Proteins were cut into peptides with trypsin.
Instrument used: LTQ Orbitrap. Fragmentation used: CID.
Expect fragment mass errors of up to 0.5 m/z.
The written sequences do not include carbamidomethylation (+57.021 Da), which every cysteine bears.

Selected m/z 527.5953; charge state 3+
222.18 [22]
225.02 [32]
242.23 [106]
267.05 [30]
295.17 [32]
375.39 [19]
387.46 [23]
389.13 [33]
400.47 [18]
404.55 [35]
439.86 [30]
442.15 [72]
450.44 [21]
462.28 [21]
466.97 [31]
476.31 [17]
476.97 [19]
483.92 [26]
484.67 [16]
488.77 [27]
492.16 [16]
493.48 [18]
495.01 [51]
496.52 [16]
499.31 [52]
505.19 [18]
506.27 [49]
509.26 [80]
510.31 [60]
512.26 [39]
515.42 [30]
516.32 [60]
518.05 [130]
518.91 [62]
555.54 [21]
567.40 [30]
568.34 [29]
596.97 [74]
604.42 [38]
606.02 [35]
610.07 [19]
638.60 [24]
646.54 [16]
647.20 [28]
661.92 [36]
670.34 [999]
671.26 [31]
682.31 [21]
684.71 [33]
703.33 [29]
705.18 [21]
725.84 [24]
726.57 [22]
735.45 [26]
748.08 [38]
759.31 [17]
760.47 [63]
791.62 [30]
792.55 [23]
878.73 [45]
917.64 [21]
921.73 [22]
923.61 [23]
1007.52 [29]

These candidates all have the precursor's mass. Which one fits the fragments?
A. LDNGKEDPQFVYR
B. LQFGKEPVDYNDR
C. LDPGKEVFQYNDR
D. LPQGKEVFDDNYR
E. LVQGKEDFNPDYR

The peptide is LQFGKEPVDYNDR (B). The counts of b and y ions that match are 3 for A, 15 for B, 3 for C, 3 for D and 3 for E.

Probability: 99%
Peak annotations: 567.40 y4, 682.31 y5 +D, 439.86 y7^2 +PV, 1007.52 y8 +E, 596.97 y10^2 +GK, 670.34 y11^2 +F, 242.23 b2 +LQ, 450.44 b8^2